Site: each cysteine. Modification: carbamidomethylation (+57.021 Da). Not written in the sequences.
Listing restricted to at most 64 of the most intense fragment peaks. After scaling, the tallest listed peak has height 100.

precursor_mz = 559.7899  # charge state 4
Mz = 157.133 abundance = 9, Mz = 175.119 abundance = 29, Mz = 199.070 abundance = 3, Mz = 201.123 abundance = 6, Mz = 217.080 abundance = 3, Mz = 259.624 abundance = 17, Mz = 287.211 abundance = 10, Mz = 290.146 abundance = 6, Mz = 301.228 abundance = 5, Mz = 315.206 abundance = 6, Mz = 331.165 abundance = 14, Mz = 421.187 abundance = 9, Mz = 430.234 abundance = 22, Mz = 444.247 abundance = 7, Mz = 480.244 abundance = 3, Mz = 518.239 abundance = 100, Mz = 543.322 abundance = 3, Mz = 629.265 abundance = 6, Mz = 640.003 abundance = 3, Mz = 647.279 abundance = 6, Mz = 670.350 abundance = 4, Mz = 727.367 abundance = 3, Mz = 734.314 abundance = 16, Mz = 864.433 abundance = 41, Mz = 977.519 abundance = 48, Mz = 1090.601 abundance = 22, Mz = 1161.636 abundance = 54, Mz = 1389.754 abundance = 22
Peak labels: 175.12 [y1 +R], 290.15 [y2 +D], 421.19 [y3 +M], 518.24 [y4 +P], 259.62 [y4++], 647.28 [y5 +E], 734.31 [y6 +S], 670.35 [b6], 727.37 [b7 +G], 864.43 [b8 +H], 977.52 [b9 +I], 1090.60 [b10 +I], 1161.64 [b11 +A], 1389.75 [b13 +ID], 629.27 [y5-H2O], 199.07 [internal SE-H2O], 201.12 [internal LS], 217.08 [internal SE]
Peptide: RDAVIDGHIIAIDLSEPMDR
Certainty: 0.99
Modified residues: none | Calculated monoisotopic mass: 2235.1318 Da | Mass error: -0.6 ppm | Backbone bonds with an ion: 13 of 19 | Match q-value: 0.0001 | Source protein: Uncharacterized protein (NVIE_013660, A0A060HJZ5) | Location: 145-164 | Species: Nitrososphaera viennensis | Neutral mass: 2235.130 Da

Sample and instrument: Organism: Nitrososphaera viennensis EN76. The study examines how the soil ammonia-oxidizing archaeon Nitrososphaera viennensis responds to copper limitation induced by the chelator TETA. Transcriptomics compared copper-limited and copper-replete cultures. Proteomics covered only two copper-limited cultures harvested on day 13, with no control proteomes. Proteolysis was carried out with trypsin. Tandem mass spectra were obtained on Q Exactive Plus. Where isotope peaks gave a fragment's charge, it was converted to its singly charged m/z.